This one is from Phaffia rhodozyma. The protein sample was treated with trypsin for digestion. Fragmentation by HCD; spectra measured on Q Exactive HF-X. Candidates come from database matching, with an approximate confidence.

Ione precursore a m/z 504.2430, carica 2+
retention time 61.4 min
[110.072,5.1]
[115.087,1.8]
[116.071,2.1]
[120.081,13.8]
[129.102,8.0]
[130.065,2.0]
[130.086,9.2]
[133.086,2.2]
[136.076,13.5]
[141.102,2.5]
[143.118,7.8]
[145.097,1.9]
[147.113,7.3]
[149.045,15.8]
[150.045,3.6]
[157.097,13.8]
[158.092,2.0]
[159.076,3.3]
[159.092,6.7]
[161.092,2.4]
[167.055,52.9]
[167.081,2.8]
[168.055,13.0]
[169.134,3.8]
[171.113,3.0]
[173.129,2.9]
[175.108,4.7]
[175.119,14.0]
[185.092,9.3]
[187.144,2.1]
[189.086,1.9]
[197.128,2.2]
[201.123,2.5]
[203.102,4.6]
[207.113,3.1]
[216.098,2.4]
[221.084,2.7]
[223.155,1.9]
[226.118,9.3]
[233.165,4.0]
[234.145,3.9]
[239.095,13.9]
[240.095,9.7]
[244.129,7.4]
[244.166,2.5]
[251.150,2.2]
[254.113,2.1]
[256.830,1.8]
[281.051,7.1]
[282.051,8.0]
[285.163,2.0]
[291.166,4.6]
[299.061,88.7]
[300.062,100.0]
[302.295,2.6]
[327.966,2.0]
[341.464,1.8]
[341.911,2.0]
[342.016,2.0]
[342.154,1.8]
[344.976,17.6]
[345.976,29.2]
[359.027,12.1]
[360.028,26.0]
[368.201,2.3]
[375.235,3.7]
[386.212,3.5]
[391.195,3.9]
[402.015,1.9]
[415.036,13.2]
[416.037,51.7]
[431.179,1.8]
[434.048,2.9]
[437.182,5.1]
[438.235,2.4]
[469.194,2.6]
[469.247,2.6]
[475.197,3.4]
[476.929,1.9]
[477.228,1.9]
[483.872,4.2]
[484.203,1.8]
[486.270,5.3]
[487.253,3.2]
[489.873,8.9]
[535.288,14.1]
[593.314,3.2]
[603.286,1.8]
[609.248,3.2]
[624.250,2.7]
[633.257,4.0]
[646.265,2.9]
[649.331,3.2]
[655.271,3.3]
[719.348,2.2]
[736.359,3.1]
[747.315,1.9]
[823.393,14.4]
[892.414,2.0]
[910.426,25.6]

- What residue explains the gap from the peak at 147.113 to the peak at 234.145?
  The residue mass of serine (S) is 87.032, which matches the gap of 87.032.

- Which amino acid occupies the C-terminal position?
  Lysine, K.

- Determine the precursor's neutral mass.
  The calculation (m/z − 1.00728) × 2 returns 1006.471 Da.

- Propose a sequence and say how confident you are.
  PSSSNPFGSK
Est. probability: 99%

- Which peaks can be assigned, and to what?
  imm F 120.081 | y1-H2O+ 129.102 | y1-NH3+ 130.086 | y1+ 147.113 | a2+ 157.097 | b2-H2O+ 167.081 | b2+ 185.092 | y2+ 234.145 | a3+ 244.129 | b3-H2O+ 254.113 | y3+ 291.166 | y4+ 438.235 | y5+ 535.288 | y6+ 649.331 | y7+ 736.359 | y8+ 823.393 | y9-H2O+ 892.414 | y9+ 910.426

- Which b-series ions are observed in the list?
  b2.

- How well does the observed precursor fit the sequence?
  Computed m/z 504.2433, giving -0.5 ppm error.

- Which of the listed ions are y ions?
  y1, y2, y3, y4, y5, y6, y7, y8 and y9.

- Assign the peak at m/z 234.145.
  m/z 234.145 = y2+; the last 2 residues (SK), charge 1+.